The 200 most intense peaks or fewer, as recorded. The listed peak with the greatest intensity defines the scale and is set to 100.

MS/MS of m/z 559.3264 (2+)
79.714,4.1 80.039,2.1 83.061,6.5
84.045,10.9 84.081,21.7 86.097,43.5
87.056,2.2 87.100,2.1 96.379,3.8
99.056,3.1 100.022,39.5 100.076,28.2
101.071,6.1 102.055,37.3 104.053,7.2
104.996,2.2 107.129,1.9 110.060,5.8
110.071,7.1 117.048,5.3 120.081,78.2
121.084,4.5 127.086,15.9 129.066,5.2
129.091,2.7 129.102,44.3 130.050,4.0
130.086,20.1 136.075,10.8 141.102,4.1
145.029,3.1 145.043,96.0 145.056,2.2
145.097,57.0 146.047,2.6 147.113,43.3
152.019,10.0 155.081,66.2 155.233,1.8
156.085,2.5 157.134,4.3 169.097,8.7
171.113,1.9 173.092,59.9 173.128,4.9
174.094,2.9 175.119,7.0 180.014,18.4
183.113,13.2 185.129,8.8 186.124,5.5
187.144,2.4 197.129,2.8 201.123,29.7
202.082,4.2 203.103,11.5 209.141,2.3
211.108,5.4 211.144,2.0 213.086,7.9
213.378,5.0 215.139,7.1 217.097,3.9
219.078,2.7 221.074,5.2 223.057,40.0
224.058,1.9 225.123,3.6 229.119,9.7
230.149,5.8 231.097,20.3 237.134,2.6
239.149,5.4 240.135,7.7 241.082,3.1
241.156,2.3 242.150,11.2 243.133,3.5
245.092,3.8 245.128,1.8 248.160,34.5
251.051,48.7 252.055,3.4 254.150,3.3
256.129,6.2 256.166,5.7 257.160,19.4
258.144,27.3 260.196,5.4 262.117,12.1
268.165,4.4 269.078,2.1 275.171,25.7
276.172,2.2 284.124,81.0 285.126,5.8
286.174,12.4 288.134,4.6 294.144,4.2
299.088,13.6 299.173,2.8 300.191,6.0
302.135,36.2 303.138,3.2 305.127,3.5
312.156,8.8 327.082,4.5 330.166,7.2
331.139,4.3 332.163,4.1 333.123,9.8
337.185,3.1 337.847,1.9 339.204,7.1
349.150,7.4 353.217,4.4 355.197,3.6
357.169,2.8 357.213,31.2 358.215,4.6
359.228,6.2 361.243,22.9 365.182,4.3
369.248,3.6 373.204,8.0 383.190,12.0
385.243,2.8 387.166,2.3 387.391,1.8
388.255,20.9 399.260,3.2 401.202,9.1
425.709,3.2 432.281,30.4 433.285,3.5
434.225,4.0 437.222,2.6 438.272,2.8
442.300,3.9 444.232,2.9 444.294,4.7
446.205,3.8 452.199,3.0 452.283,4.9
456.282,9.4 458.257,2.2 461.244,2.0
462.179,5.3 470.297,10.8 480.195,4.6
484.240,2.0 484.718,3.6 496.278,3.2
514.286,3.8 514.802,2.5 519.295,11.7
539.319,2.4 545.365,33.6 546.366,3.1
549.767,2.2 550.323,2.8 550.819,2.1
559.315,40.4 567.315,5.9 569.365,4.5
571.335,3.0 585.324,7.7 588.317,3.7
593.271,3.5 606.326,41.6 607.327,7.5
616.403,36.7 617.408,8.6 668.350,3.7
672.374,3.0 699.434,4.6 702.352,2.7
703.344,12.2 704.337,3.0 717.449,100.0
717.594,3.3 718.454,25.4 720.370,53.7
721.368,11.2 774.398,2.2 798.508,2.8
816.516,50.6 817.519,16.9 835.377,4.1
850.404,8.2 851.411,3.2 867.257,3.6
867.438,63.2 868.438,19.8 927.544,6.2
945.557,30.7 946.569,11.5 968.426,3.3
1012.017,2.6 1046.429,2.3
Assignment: ATEVTALAITK
Probability: 0.99
Modifications: none; Molecular formula: C49H88N12O17; Error: -0.7 ppm; Bonds covered: 9 of 10; Protein: Signal recognition particle receptor FtsY (ftsY, A0A1H4J798); Residues: 260-270; Measured neutral mass: 1116.638 Da
Identified fragments:
m/z 147.113: y1
m/z 248.160: y2
m/z 361.243: y3
m/z 432.281: y4
m/z 545.365: y5
m/z 616.403: y6
m/z 717.449: y7
m/z 359.228: y7^2
m/z 816.516: y8
m/z 945.557: y9
m/z 173.092: b2
m/z 302.135: b3
m/z 401.202: b4
m/z 129.102: y1-H2O
m/z 130.086: y1-NH3
m/z 230.149: y2-H2O
m/z 300.191: y6-NH3^2
m/z 699.434: y7-H2O
m/z 798.508: y8-H2O
m/z 927.544: y9-H2O
m/z 514.802: y10-H2O^2
m/z 155.081: b2-H2O
m/z 284.124: b3-H2O
m/z 383.190: b4-H2O
m/z 484.240: b5-H2O
m/z 145.097: a2
m/z 550.323: precursor-H2O^2
m/z 256.166: internal ALA
m/z 268.165: internal TAL-H2O
m/z 286.174: internal TAL
m/z 312.156: internal TEV-H2O
m/z 330.166: internal TEV
m/z 357.213: internal TALA
m/z 369.248: internal ALAI
m/z 385.243: internal VTAL
m/z 399.260: internal LAIT
m/z 84.045: Imm-E-H2O
m/z 84.081: Imm-K-NH3
m/z 86.097: Imm-L/I
m/z 102.055: Imm-E
m/z 87.100: Imm-L/I 13C
m/z 156.085: b2-H2O 13C
m/z 174.094: b2 13C
m/z 285.126: b3-H2O 13C
m/z 303.138: b3 13C
m/z 358.215: internal TALA 13C
m/z 433.285: y4 13C
m/z 546.366: y5 13C
m/z 617.408: y6 13C
m/z 718.454: y7 13C
m/z 817.519: y8 13C
m/z 946.569: y9 13C

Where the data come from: Source organism: Maribacter sp. MAR_2009_72. The sample: strain: MAR_2009_72 (DSM 29384); material: cells; medium: HaHa_100V with 0.3 g/L casamino acids; treatment: galactose; dose: 2 g/L; time: harvest at OD600 0.25. Peptides were produced with trypsin as the protease. These are HCD spectra acquired on Q Exactive HF.